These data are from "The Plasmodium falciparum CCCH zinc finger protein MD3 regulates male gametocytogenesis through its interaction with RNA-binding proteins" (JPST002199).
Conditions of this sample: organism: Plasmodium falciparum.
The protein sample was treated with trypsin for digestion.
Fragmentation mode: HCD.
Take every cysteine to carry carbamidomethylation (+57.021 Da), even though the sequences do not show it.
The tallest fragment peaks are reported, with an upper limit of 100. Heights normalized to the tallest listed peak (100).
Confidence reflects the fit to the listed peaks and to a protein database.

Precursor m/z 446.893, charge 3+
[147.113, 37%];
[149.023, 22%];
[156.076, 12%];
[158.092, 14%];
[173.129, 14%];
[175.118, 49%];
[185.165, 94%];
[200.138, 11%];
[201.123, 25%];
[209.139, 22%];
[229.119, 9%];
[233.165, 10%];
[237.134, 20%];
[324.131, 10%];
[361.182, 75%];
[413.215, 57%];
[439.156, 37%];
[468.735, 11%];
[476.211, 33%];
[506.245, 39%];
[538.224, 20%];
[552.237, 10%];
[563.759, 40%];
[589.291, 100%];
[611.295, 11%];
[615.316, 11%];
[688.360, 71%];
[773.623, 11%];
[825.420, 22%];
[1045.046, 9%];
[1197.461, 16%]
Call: VIDGEHVIDGER
Probability: 99%
PTMs: none
Formula: C56H91N17O21
Calculated monoisotopic mass: 1337.6575 Da
Explained intensity: 79%
Bond coverage: 8 of 11
Neutral mass: 1337.657 Da
Annotation:
- 175.118: y1
- 361.182: y3
- 476.211: y4
- 589.291: y5
- 688.360: y6
- 825.420: y7
- 413.215: y7++
- 506.245: y9++
- 563.759: y10++
- 158.092: y1-NH3
- 611.295: y11-H2O++
- 185.165: a2
- 201.123: int ID-CO
- 209.139: int HV-CO
- 229.119: int ID
- 237.134: int HV
- 324.131: int GEH
- 439.156: int DGEH